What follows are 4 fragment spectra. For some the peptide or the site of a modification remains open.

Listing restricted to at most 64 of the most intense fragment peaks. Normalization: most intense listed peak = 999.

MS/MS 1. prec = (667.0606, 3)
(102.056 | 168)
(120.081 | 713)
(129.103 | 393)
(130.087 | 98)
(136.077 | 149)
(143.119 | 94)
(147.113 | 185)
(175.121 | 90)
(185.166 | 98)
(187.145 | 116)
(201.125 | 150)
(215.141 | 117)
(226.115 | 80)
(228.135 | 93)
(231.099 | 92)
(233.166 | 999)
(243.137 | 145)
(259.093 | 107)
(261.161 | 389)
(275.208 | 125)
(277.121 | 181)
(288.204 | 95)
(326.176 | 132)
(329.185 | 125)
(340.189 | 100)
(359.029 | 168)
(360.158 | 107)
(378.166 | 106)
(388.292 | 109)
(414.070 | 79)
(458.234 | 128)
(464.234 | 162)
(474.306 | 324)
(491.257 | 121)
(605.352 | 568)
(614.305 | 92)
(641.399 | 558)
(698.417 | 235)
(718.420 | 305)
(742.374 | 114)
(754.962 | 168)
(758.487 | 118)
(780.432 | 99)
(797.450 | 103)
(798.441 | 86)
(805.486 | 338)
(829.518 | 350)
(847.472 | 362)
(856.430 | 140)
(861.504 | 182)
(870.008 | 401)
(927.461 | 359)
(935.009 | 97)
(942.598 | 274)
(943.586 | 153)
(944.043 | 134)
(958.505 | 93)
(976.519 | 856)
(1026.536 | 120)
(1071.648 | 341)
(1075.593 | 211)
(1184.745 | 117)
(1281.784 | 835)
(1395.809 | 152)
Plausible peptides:
1) IFETLNPLEIAEQILKK: very strong, 99%
Mods: none; Calculated monoisotopic mass: 1998.1401 Da; Intensity explained: 60%; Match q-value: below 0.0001; Protein: Ribosome maturation protein SDO1 (MMP0250, Q6M0M0); Order taken from the database: I1-F2, E12-I14
Peaks accounted for: {"102.06": "E immonium", "120.08": "F immonium", "129.10": "y1-H2O", "130.09": "y1-NH3", "147.11": "y1", "187.15": "int(TL-CO)", "215.14": "int(TL)", "228.14": "int(LN)", "231.10": "int(ET)", "233.17": "a2", "243.14": "int(LE)", "261.16": "b2", "275.21": "y2", "277.12": "int(FE)", "329.19": "int(TLN)", "340.19": "int(PLE)", "360.16": "int(FET-H2O)", "378.17": "int(FET)", "388.29": "y3", "491.26": "b4", "641.40": "y11++", "698.42": "y12++", "754.96": "y13++", "758.49": "y6", "805.49": "y14++", "829.52": "y7", "861.50": "y15-NH3++", "870.01": "y15++", "935.01": "y16-NH3++", "942.60": "y8", "1071.65": "y9", "1184.75": "y10", "1281.78": "y11", "1395.81": "y12"}

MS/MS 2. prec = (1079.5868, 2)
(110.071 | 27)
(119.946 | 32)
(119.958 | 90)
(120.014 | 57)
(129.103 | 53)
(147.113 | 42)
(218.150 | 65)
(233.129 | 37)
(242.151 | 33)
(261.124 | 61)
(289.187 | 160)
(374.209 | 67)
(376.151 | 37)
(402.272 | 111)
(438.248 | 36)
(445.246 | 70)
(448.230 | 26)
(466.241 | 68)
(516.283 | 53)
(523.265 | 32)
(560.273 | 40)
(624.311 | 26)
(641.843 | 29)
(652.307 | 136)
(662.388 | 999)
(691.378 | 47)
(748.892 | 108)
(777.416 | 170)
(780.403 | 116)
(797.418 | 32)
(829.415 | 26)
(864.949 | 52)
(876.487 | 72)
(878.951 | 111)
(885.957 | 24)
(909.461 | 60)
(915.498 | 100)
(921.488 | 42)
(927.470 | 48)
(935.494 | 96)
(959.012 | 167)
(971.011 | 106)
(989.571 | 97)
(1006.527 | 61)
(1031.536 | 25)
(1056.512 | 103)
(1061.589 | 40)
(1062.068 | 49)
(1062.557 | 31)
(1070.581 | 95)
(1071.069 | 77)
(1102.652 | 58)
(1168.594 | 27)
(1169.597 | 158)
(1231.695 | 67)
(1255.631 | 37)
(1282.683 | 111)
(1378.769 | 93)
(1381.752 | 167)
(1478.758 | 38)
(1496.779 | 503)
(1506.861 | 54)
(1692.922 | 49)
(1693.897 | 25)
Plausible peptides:
1) LQSHGEKFEILVDPYLAAK: very strong, 99%
Mods: none; Calculated monoisotopic mass: 2157.1470 Da; Intensity explained: 90%; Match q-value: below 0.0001; Protein: Ribosome maturation protein SDO1 (MMP0250, Q6M0M0); Order taken from the database: L1-Q2
Peaks accounted for: {"110.07": "H immonium", "129.10": "y1-H2O", "147.11": "y1", "218.15": "y2", "233.13": "int(PY-CO)", "242.15": "b2", "261.12": "int(PY)", "289.19": "y3", "374.21": "int(PYL)", "376.15": "int(DPY)", "402.27": "y4", "438.25": "a4", "445.25": "int(PYLA)", "448.23": "b4-H2O", "466.24": "b4", "516.28": "int(PYLAA)", "523.27": "b5", "624.31": "a6", "641.84": "b11++", "652.31": "b6", "662.39": "y6", "691.38": "b12++", "748.89": "b13++", "777.42": "y7", "780.40": "b7", "797.42": "b14++", "876.49": "y8", "878.95": "b15++", "909.46": "b8-H2O", "915.50": "y16++", "927.47": "b8", "935.49": "b16++", "959.01": "y17++", "971.01": "b17++", "989.57": "y9", "1006.53": "b18++", "1056.51": "b9", "1070.58": "precursor-H2O++", "1071.07": "precursor-NH3++", "1102.65": "y10", "1169.60": "b10", "1231.70": "y11", "1282.68": "b11", "1378.77": "y12", "1381.75": "b12", "1478.76": "b13-H2O", "1496.78": "b13", "1506.86": "y13", "1692.92": "y15"}

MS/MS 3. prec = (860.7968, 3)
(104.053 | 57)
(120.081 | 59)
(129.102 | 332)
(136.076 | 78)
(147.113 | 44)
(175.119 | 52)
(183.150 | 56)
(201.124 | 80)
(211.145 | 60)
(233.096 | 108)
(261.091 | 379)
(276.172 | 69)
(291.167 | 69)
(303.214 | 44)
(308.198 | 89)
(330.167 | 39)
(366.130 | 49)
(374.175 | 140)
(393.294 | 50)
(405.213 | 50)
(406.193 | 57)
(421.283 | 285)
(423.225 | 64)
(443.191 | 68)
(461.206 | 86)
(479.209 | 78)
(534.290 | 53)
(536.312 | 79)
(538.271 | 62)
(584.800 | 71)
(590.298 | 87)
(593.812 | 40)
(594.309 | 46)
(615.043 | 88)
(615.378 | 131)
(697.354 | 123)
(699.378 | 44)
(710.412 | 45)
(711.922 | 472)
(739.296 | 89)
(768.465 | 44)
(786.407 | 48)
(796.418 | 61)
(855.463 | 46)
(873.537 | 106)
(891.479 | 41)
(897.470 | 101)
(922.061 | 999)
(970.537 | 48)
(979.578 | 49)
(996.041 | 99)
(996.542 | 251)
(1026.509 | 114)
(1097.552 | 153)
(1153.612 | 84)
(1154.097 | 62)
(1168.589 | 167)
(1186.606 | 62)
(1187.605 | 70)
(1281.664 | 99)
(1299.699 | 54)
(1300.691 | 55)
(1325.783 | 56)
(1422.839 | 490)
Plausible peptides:
1) FKEGQPIGISEILAAETVYKDSGK: very strong, 99%
Mods: none; Calculated monoisotopic mass: 2579.3483 Da; Intensity explained: 31%; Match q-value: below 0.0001; Protein: Ribosome maturation protein SDO1 (MMP0250, Q6M0M0); Order taken from the database: F1-K2, G4-Q5, P6-I9, S10-E11, S22-G23
Peaks accounted for: {"120.08": "F immonium", "129.10": "y1-H2O", "136.08": "Y immonium", "147.11": "y1", "276.17": "b2", "291.17": "y3", "330.17": "int(ISE)", "405.21": "b3", "406.19": "y4", "534.29": "y5", "584.80": "y11++", "590.30": "b5", "593.81": "b11++", "594.31": "b11++ isotope", "697.35": "y6", "796.42": "y7", "897.47": "y8", "970.54": "b9", "996.04": "y19++", "1026.51": "y9", "1097.55": "y10", "1168.59": "y11", "1186.61": "b11", "1187.61": "b11 isotope", "1281.66": "y12", "1299.70": "b12"}

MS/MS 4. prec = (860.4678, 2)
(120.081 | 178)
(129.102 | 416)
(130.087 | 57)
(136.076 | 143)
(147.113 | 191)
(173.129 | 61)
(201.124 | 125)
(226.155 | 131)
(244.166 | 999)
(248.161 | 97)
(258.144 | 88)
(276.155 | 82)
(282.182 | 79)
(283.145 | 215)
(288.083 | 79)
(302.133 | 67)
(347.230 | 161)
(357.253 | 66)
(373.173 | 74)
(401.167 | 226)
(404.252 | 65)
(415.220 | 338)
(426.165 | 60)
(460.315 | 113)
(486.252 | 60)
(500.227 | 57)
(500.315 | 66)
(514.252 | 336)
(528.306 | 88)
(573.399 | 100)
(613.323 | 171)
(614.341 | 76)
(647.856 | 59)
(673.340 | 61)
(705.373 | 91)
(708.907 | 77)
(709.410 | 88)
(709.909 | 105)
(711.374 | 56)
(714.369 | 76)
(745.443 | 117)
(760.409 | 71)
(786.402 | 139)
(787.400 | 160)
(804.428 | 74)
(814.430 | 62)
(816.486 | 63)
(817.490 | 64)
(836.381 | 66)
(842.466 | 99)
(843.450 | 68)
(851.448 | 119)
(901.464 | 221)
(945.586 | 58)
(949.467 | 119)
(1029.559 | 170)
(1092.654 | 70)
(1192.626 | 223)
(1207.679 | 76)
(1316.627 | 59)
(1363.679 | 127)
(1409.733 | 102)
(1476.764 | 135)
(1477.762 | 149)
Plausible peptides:
1) LSVDIYKSAEEQIPK: weak, 50%
2) ISVDIYKSAEEQIPK: weak, 50%
The I/L forms fit the peaks equally well.
Peaks accounted for (best match): {"129.10": "y1-H2O", "130.09": "y1-NH3", "136.08": "Y immonium", "147.11": "y1", "173.13": "a2", "201.12": "b2", "226.16": "y2-H2O", "244.17": "y2", "282.18": "b3-H2O", "302.13": "int(SVD)", "357.25": "y3", "415.22": "b4", "528.31": "b5", "673.34": "b12-H2O++", "760.41": "y13++", "814.43": "y7", "851.45": "precursor-H2O++", "901.46": "y8", "1029.56": "y9", "1192.63": "y10", "1363.68": "b12", "1476.76": "b13", "1477.76": "b13 isotope"}

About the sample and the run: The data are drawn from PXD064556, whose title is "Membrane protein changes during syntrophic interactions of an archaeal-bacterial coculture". Species in the dataset: Nitratidesulfovibrio vulgaris str. Hildenborough and Methanococcus maripaludis S2. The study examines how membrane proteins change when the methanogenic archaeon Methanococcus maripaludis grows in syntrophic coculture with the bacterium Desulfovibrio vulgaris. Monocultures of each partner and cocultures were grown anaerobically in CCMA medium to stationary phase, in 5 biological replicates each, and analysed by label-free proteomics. Peptides were generated by digestion with trypsin. The mass spectrometer used was Orbitrap Exploris 480, with HCD as the fragmentation method.